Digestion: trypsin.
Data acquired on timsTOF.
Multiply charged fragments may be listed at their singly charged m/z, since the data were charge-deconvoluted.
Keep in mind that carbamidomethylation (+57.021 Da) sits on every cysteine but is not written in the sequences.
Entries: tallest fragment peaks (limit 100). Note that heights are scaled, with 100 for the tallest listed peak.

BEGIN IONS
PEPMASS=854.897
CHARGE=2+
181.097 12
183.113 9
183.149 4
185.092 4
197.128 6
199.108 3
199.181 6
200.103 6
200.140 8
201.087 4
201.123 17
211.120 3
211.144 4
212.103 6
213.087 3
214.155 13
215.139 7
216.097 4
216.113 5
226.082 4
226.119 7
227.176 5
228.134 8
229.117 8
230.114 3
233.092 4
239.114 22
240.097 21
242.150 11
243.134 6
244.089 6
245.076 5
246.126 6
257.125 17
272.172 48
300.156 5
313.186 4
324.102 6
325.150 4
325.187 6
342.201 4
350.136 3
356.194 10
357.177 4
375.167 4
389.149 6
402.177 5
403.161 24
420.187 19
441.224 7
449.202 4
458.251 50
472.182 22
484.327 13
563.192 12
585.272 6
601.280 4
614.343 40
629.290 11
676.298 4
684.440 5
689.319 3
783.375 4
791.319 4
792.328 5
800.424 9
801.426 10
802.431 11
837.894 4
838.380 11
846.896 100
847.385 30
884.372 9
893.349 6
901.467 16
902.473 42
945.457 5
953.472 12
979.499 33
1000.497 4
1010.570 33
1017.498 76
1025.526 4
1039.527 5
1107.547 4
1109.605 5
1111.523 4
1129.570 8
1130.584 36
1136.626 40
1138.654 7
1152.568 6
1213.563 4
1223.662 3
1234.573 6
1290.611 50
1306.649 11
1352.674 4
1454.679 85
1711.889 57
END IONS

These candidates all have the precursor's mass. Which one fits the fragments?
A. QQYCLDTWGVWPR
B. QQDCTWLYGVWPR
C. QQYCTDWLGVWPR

Option A.

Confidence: very strong, 99%
Assignments: [(239.114, "b2-H2O+"), (240.097, "b2-NH3+"), (257.125, "b2+"), (272.172, "y2+"), (389.149, "int. CLD"), (402.177, "b3-H2O+"), (403.161, "b3-NH3+"), (420.187, "b3+"), (441.224, "y3-NH3+"), (458.251, "y3+"), (563.192, "b4-NH3+"), (614.343, "y5+"), (800.424, "y6+"), (901.467, "y7+"), (1129.570, "y9+")]